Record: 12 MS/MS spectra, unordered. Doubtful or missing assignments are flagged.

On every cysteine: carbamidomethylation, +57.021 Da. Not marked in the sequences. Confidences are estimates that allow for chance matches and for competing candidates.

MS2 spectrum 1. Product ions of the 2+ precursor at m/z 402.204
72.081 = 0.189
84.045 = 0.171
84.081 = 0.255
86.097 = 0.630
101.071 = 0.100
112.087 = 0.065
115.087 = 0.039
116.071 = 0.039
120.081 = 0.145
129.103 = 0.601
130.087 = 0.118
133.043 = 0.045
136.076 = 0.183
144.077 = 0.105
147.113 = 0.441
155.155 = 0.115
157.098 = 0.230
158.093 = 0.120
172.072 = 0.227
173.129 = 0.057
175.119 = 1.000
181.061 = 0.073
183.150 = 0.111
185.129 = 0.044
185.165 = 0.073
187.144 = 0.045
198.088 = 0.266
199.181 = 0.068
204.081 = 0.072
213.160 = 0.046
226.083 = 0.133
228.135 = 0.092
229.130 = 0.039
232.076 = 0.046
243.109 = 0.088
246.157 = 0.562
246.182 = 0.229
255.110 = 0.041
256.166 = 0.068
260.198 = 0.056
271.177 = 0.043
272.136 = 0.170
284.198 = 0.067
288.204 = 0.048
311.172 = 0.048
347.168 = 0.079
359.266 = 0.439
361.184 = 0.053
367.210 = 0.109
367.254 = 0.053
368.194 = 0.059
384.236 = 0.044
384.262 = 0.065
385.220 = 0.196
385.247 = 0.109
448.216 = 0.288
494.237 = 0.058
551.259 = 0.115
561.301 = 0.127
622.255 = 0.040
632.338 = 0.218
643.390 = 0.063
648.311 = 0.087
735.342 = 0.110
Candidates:
- [+42.0106]-QALSDAR via the M+1 peak (80%)
- [+42.0106]-Q[+0.9840]ALSDAR (5%)
Measured neutral mass: 802.393 Da (M+1 peak)
Peak labels for the first candidate:
175.119,y1
86.097,Imm-L/I
246.157,y2
448.216,y4
632.338,y6
84.045,Imm-Q-NH3
561.301,y5
158.093,y1-NH3
101.071,Imm-Q
112.087,Imm-R-NH3
361.184,y3
229.130,y2-NH3

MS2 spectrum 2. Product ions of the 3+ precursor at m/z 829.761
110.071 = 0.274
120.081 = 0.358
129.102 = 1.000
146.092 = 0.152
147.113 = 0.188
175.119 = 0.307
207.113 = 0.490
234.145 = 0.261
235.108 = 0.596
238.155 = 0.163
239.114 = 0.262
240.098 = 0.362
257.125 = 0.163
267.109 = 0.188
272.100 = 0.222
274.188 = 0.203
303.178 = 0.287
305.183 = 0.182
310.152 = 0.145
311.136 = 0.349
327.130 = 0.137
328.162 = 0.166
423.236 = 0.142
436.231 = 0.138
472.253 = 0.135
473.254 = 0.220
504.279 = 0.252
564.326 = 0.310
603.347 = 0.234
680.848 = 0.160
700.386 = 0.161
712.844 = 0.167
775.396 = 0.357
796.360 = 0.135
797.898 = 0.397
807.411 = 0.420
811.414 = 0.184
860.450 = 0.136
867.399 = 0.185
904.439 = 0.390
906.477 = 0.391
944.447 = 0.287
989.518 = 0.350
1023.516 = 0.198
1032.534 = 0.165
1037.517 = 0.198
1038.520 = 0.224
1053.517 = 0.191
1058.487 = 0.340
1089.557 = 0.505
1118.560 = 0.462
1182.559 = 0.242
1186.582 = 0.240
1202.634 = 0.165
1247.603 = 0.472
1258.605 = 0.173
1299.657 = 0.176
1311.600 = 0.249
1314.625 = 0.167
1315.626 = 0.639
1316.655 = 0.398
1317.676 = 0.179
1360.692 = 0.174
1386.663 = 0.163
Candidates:
- QQAIKDLNEFLKNNPNDAQASK via the M+1 peak (90%)
Molecular formula: C106H172N32O37; Bond coverage: 11 of 21; Measured neutral mass: 2486.261 Da (M+1 peak); Stretches of unproven order: K5-F10, N14-D17, A18-Q19
Peak labels:
129.102,y1-H2O
1118.560,b20-NH3(2+)
240.098,b2-NH3
120.081,Imm-F
311.136,b3-NH3
1058.487,y10
944.447,y9
239.114,b2-H2O
234.145,y2
504.279,y5
1186.582,y11
1023.516,y18(2+)
147.113,y1
305.183,y3
1299.657,y12
328.162,b3
257.125,b2
423.236,b4-H2O
327.130,int(PND)

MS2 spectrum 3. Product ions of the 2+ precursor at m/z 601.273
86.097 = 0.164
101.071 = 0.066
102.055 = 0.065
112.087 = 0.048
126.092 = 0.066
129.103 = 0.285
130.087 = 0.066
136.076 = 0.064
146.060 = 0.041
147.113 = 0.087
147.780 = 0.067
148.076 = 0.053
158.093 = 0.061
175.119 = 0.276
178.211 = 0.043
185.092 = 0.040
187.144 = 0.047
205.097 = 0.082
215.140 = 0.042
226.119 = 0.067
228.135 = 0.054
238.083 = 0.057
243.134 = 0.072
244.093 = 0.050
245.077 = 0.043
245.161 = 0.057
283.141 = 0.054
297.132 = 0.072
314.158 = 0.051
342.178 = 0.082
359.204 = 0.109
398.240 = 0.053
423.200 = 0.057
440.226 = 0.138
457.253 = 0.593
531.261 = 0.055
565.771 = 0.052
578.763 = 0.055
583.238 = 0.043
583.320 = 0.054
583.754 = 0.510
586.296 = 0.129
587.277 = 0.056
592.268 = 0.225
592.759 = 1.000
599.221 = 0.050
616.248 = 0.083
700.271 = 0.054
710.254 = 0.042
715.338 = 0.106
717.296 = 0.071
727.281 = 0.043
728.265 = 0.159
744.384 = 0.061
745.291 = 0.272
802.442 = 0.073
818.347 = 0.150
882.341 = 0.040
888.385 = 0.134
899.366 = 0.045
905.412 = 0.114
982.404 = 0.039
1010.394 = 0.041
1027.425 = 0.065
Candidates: unidentified
Measured neutral mass: 1200.531 Da

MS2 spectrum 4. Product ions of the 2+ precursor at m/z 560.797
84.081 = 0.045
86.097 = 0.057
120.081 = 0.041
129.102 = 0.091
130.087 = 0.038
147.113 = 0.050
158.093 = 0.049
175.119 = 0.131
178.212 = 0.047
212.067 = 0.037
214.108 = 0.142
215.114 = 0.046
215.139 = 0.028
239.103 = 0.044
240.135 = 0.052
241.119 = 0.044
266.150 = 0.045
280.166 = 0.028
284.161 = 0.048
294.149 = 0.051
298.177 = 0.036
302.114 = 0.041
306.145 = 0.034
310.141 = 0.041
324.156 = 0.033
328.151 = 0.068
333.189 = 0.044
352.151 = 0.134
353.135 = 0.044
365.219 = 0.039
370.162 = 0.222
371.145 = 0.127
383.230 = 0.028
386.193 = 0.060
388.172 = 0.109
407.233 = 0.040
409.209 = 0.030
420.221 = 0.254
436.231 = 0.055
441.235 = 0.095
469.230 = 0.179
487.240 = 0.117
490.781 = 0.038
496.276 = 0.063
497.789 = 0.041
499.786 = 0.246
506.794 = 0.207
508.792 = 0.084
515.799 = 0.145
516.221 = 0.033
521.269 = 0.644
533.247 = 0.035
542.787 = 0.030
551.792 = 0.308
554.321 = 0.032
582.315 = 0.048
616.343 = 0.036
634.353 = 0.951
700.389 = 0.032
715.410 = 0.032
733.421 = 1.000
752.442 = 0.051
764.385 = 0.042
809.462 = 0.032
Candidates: no confident match
Measured neutral mass: 1119.579 Da

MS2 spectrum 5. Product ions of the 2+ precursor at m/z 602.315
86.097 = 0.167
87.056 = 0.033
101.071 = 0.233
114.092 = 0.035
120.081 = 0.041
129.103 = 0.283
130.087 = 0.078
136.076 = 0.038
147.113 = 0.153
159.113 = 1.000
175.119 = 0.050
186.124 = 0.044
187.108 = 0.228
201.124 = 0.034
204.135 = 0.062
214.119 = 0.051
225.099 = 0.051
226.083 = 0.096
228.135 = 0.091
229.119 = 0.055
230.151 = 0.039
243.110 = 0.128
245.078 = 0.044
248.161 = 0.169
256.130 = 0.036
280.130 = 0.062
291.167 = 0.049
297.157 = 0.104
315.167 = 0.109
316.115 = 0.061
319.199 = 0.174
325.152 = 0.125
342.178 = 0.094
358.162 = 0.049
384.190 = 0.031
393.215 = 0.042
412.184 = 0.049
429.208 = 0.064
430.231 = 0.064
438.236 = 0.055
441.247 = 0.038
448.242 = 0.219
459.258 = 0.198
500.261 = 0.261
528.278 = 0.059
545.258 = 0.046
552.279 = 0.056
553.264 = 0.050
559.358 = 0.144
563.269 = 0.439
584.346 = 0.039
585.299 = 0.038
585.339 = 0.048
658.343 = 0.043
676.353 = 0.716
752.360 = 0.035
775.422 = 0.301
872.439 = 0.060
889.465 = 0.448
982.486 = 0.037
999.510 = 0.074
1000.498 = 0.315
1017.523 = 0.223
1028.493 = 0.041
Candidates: no confident match
Measured neutral mass: 1202.615 Da

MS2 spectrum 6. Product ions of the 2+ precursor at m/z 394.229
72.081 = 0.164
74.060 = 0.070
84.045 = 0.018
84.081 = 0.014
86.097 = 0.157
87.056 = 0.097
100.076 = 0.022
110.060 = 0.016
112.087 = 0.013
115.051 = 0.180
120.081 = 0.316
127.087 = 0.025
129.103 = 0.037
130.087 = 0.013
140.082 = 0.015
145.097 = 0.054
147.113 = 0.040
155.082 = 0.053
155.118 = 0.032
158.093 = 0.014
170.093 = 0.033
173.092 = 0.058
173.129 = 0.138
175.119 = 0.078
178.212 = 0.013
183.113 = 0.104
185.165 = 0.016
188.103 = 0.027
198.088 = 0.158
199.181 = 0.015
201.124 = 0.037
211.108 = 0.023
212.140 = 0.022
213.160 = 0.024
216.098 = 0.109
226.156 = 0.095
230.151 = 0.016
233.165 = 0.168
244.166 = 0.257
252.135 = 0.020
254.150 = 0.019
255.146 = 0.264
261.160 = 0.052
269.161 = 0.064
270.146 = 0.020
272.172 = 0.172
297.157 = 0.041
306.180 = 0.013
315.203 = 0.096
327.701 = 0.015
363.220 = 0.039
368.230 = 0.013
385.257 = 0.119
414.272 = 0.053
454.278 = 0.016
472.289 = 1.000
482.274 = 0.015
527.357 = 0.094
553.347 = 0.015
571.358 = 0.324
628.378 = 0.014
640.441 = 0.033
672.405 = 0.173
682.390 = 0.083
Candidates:
- [+42.0106]-ATVSLPR via the M+2 peak (90%)
Molecular formula: C34H60N10O11; Bond coverage: 6 of 6; Measured neutral mass: 786.443 Da (M+2 peak); Stretches of unproven order: none
Peak labels:
472.289,y4
571.358,y5
255.146,y2-NH3
672.405,y6
272.172,y2
72.081,Imm-V
86.097,Imm-L/I
173.129,int(TV-CO)
385.257,y3
183.113,int(TV-H2O)
175.119,y1
74.060,Imm-T
201.124,int(TV)
454.278,y4-H2O
327.701,y6-H2O(2+)
553.347,y5-H2O
158.093,y1-NH3
112.087,Imm-R-NH3
368.230,y3-NH3

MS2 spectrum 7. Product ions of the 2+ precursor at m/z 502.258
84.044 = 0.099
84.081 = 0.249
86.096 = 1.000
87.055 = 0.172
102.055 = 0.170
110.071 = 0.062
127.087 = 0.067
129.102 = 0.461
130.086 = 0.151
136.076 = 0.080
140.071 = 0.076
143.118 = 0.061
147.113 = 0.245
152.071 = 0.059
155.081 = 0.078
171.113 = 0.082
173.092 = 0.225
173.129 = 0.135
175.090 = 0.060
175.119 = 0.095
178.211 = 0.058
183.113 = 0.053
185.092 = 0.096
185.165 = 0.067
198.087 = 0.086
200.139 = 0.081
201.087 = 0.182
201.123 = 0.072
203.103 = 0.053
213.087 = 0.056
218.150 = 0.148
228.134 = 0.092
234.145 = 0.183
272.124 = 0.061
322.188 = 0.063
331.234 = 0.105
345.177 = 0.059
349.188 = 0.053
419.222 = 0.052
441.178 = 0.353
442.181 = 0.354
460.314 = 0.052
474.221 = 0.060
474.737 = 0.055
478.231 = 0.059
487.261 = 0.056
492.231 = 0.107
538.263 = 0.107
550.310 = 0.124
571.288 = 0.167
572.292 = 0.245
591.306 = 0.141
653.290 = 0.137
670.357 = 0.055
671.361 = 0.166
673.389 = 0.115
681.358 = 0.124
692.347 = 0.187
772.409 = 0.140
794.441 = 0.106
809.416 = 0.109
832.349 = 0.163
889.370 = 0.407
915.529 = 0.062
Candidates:
- [+42.0106]-AALN[+0.9840]EMLAK (99%)
Molecular formula: C43H74N10O15S; Bond coverage: 4 of 8; Measured neutral mass: 1002.501 Da; Stretches of unproven order: A1-A2, L3-M6
Peak labels:
86.096,Imm-L/I
129.102,y1-H2O
84.081,Imm-K-NH3
147.113,y1
102.055,Imm-E
130.086,y1-NH3
218.150,y2
331.234,y3
84.044,Imm-E-H2O
185.092,b2
200.139,y2-H2O
201.123,y2-NH3

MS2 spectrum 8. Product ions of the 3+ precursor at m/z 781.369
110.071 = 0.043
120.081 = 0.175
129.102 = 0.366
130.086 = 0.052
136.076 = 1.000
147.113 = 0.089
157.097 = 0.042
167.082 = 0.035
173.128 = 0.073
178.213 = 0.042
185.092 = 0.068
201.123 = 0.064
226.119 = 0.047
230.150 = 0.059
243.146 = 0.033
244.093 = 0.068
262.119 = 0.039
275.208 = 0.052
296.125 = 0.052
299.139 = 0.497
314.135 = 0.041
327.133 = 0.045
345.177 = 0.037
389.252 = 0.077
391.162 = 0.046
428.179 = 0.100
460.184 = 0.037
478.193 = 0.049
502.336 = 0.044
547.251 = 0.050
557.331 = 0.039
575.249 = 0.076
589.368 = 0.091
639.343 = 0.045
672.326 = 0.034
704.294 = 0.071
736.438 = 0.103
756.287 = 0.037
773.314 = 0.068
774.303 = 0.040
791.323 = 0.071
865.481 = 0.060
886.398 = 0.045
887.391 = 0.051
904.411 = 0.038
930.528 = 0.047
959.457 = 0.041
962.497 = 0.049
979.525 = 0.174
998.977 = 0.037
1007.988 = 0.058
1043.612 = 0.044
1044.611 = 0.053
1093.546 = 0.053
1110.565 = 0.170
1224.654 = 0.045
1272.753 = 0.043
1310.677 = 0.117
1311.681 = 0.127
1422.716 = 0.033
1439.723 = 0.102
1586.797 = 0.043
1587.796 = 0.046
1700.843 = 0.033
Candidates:
- YYPSENFESIMNEFSLNKK via the M+2 peak (75%)
- YYPSEN[+0.9840]FESIMNEFSLNKK via the M+1 peak (15%)
Measured neutral mass: 2341.085 Da (M+2 peak)
Peak labels for the first candidate:
136.076,Imm-Y
299.139,a2
129.102,y1-H2O
120.081,Imm-F
979.525,y8
1110.565,y9
1311.681,y11+i
1310.677,y11
736.438,y6
1439.723,y12
428.179,int(PSEN)
589.368,y5
147.113,y1
389.252,y3
575.249,int(PSENF)
173.128,int(SI-CO)
704.294,int(PSENFE)
244.093,int(EN)
185.092,int(PS)
201.123,int(SI)
865.481,y7
1093.546,y9-NH3
275.208,y2
130.086,y1-NH3
296.125,int(PSE-H2O)
478.193,int(SENF)
962.497,y8-NH3
1587.796,y13+i
391.162,int(ENF)
327.133,b2
502.336,y4
1586.797,y13
157.097,int(PS-CO)
314.135,int(PSE)
262.119,int(NF)
998.977,y17-NH3(2+)
167.082,int(PS-H2O)
243.146,int(NK)
1700.843,y14

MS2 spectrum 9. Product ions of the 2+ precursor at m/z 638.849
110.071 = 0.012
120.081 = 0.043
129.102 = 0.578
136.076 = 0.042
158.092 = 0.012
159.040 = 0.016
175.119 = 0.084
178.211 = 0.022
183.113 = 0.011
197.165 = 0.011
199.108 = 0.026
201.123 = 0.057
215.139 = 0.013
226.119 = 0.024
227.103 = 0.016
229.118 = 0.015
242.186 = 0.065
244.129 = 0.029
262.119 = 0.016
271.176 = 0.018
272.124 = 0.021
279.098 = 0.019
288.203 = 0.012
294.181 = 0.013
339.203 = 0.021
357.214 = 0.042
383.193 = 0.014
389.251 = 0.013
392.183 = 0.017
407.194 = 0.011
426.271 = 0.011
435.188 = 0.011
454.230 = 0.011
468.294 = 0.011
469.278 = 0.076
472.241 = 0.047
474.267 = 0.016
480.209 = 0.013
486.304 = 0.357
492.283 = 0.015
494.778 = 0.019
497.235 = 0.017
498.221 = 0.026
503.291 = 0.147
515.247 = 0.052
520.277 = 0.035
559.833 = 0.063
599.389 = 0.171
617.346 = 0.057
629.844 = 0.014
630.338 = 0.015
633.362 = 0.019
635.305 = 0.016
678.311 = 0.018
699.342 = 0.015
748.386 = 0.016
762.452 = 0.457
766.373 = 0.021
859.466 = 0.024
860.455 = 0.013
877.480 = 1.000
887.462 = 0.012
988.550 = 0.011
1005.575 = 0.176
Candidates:
- [+42.0106]-DLKDYLPTLR via the M+1 peak (99%)
Molecular formula: C58H94N14O18; Bond coverage: 9 of 9; Measured neutral mass: 1275.683 Da (M+1 peak); Stretches of unproven order: none
Peak labels:
877.480,y7
762.452,y6
486.304,y4
1005.575,y8
599.389,y5
503.291,y8(2+)
175.119,y1
469.278,y4-NH3
242.186,int(LK)
559.833,y9(2+)
136.076,Imm-Y
357.214,int(LKD)
520.277,int(LKDY)
244.129,int(KD)
199.108,int(PT)
859.466,y7-H2O
494.778,y8-NH3(2+)
279.098,int(DY)
271.176,y2-NH3
392.183,int(DYL)
630.338,precursor-NH3(2+)+i
629.844,precursor-NH3(2+)
215.139,int(TL)
860.455,y7-NH3
389.251,y3
158.092,y1-NH3
288.203,y2
988.550,y8-NH3
407.194,int(KDY)
468.294,y4-H2O

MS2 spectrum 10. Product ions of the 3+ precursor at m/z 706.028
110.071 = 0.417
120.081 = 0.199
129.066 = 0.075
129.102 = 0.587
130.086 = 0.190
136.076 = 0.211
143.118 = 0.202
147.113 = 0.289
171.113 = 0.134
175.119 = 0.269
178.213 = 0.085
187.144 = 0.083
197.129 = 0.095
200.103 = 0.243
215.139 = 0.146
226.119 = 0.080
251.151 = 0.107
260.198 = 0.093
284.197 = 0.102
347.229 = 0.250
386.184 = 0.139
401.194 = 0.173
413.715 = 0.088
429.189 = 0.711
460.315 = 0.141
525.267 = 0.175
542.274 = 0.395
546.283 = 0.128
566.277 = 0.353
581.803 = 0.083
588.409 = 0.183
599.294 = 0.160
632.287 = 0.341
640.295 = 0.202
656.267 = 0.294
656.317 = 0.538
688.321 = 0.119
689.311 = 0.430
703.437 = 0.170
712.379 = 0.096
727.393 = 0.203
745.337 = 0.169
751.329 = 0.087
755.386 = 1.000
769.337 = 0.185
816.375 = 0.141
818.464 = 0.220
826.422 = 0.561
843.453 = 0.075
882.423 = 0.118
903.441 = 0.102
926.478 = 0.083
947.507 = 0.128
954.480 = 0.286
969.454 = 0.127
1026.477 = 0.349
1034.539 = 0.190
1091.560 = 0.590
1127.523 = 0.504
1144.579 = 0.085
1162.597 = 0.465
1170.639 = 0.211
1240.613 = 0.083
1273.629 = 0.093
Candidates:
- [+42.0106]-TFHIGGVAQAGSEDDKISLK via the M+1 peak (90%)
- [+42.0106]-TFHIGGVAQ[+0.9840]AGSEDDKISLK (10%)
Molecular formula: C92H147N25O32; Bond coverage: 11 of 19; Measured neutral mass: 2115.062 Da (M+1 peak); Stretches of unproven order: T1-Q9
Peak labels for the first candidate:
1091.560,y10
129.102,y1-H2O
1162.597,y11
110.071,Imm-H
147.113,y1
347.229,y3
818.464,y7
120.081,Imm-F
1034.539,y9
130.086,y1-NH3
588.409,y5
703.437,y6
460.315,y4
546.283,y10(2+)
947.507,y8
1273.629,y12-NH3
260.198,y2
1144.579,y11-H2O
581.803,y11(2+)

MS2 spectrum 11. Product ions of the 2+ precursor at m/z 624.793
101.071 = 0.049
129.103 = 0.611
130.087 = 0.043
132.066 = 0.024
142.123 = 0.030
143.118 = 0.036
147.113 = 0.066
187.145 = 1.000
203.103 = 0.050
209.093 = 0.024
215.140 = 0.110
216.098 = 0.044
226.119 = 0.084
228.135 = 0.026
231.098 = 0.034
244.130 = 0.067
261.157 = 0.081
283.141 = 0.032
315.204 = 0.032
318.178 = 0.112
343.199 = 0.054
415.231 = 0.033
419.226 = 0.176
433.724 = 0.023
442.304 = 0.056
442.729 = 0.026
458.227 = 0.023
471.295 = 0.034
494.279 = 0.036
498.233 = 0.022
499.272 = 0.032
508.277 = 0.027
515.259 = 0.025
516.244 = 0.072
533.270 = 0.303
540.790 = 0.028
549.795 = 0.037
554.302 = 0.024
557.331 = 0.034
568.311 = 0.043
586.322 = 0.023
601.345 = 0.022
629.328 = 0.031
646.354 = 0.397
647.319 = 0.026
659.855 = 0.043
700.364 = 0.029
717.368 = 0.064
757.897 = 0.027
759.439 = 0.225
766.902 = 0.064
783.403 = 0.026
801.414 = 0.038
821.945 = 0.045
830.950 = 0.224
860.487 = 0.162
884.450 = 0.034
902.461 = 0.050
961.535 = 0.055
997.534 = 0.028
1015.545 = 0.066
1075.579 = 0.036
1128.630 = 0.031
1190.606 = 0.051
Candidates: unknown
Measured neutral mass: 1247.571 Da

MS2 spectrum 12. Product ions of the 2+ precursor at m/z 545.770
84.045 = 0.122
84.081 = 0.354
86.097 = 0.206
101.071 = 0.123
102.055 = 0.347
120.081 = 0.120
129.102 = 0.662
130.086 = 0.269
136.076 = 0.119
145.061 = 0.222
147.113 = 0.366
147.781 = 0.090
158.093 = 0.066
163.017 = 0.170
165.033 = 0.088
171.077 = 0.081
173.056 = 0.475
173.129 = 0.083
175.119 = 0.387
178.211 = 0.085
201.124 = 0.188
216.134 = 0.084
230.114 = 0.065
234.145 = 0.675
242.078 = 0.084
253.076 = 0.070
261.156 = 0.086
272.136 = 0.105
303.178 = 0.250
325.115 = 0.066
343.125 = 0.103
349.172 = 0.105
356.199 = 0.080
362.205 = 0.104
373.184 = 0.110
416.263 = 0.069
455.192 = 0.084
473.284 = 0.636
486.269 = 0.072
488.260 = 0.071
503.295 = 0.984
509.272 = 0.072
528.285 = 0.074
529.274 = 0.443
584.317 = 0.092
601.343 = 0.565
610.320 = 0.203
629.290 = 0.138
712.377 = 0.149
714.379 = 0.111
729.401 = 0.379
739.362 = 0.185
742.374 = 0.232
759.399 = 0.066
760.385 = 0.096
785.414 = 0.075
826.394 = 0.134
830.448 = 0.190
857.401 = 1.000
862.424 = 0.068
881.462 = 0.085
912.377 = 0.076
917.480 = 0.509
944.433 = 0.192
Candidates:
- [+42.0106]-ESTQQGIQR via the M+2 peak (90%)
Molecular formula: C43H73N15O18; Bond coverage: 8 of 8; Measured neutral mass: 1089.525 Da (M+2 peak); Stretches of unproven order: none
Peak labels:
473.284,y4
601.343,y5
917.480,y8
175.119,y1
729.401,y6
102.055,Imm-E
303.178,y2
86.097,Imm-L/I
830.448,y7
712.377,y6-NH3
101.071,Imm-Q
84.045,Imm-E-H2O
584.317,y5-NH3
416.263,y3
158.093,y1-NH3

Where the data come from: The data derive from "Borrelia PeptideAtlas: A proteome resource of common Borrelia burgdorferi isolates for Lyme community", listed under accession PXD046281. The sample under study is from Borreliella burgdorferi. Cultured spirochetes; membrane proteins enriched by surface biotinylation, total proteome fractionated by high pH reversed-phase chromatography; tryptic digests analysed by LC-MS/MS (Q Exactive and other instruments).